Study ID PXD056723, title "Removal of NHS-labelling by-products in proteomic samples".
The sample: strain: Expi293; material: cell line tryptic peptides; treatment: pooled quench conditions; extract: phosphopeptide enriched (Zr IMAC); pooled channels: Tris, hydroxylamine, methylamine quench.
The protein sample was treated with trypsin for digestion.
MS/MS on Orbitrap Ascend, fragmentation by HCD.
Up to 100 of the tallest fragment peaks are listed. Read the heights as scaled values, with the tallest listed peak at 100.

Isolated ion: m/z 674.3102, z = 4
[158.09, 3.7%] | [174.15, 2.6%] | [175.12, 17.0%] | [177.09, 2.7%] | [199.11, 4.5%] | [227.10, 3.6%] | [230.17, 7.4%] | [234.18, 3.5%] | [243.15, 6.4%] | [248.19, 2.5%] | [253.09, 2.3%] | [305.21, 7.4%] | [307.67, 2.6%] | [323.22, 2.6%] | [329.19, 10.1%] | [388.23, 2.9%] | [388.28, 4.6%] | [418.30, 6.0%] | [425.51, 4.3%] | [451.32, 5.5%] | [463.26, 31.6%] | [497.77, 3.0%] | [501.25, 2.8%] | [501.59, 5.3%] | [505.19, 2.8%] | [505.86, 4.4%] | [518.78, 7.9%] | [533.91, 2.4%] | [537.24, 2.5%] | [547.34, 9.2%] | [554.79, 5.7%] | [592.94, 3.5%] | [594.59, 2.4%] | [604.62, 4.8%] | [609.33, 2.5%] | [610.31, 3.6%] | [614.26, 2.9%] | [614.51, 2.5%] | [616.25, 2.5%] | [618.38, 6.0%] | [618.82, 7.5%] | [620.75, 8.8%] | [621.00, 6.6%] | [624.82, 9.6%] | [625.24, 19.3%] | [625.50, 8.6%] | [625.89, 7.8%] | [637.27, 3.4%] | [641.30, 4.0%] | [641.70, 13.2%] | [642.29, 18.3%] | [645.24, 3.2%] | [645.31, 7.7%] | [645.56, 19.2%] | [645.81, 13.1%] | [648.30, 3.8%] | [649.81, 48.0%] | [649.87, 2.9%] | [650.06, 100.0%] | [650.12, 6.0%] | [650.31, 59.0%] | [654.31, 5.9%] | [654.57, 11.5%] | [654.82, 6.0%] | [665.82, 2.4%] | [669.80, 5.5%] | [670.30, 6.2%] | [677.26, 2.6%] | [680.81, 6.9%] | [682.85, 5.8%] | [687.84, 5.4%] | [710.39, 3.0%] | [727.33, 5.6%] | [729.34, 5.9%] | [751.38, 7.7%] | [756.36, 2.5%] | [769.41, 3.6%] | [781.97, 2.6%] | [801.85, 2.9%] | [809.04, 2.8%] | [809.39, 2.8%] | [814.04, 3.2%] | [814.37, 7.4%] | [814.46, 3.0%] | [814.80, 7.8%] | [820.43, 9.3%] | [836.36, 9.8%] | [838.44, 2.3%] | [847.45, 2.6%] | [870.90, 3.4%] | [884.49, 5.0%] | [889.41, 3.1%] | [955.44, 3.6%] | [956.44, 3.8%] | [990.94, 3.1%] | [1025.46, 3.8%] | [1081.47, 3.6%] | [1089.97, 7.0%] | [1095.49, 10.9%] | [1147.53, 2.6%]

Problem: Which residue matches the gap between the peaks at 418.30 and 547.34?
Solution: The spacing comes out at 129.04. That corresponds to glutamate (E), residue mass 129.04.

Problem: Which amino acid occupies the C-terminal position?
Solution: Arginine, symbol R.

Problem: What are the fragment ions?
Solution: y1 175.12 | y3 329.19 | y4^2 243.15 | y5^2 307.67 | y8^2 463.26 | y13^3 533.91 | b1 418.30 | b2 547.34 | b3 618.38 | b5 820.43 | b7 1095.49 | b9^2 680.81 | b11^2 801.85 | y1-NH3 158.09 | y6-NH3 710.39 | y9-H3PO4^2 497.77 | y10-H3PO4^2 554.79 | y11-H3PO4^2 618.82 | y12-H3PO4^2 682.85 | y13-H3PO4^2 751.38 | y18-H3PO4^2 1025.46 | y19-H3PO4^2 1089.97 | b12-H3PO4^2 836.36 | precursor-H3PO4^4 649.81 | precursor-H2O^4 669.80 | cleaved tag 305.21 | precursor-H3PO4^4 M+1 650.06 | precursor-H3PO4^4 M+2 650.31

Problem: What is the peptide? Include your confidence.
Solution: (tmtpro)-LEASDC(cam)DHQQNS(ph)PTLERPGR
ID confidence: 99%
Alternative assignments: none in contention

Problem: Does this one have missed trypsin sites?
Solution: Count: 0.

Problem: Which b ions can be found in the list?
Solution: b1, b2, b3, b5, b7, b9 and b11.

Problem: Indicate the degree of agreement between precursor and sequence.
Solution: The error is -2.7 ppm relative to the theoretical m/z of 674.3120.

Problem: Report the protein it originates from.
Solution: Nicotinamide/nicotinic acid mononucleotide adenylyltransferase 1 (NMNAT1, Q9HAN9, Homo sapiens), residues 106 to 125.